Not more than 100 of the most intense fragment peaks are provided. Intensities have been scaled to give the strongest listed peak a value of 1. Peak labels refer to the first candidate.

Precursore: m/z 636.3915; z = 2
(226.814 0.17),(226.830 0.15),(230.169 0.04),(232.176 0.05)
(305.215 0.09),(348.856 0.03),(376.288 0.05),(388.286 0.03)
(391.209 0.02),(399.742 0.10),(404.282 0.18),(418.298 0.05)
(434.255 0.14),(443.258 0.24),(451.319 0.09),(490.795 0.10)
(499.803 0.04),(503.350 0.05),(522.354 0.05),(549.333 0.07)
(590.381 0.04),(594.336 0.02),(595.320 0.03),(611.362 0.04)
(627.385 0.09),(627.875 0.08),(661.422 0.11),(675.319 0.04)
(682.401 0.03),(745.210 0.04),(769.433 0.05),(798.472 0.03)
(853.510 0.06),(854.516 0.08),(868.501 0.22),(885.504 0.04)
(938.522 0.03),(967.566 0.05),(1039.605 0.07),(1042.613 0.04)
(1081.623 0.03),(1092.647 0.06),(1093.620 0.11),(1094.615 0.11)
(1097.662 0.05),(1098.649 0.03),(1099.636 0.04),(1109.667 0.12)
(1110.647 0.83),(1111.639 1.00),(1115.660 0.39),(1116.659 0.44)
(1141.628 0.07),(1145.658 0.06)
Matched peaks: 611.362 y5+ | 682.401 y6+ +A | 769.433 y7+ +S | 868.501 y8+ +V | 404.282 b1+ +[+304.2071]-V | 503.350 b2+ +V | 590.381 b3+ +S | 661.422 b4+ +A | 798.472 b5+ +H | 399.742 b5++ | 885.504 b6+ +S | 443.258 b6++ | 499.803 b7++ +L | 1097.662 b8+ +V | 549.333 b8++ | 594.336 y5-NH3+ | 434.255 b6-H2O++ | 490.795 b7-H2O++ | 376.288 a1+ | 627.385 p-H2O++ | 627.875 p-NH3++ | 305.215 tag ion
Likeliest peptide: [+304.2071]-VVSAHSLVR, probability 99%
Modifications: a TMTpro tag on the N-terminus; Calculated monoisotopic mass: 1270.7682 Da; Mass error: +0.2 ppm; Backbone bonds with an ion: 8 of 8; Precursor neutral mass: 1270.768 Da; Order not fixed by the main ion series: none

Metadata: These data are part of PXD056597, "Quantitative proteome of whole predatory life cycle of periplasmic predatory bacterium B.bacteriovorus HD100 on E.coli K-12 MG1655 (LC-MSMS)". The analysed material came from Bdellovibrio bacteriovorus HD100. Digested with trypsin. The mass spectrometer used for acquisition was Orbitrap Fusion Lumos.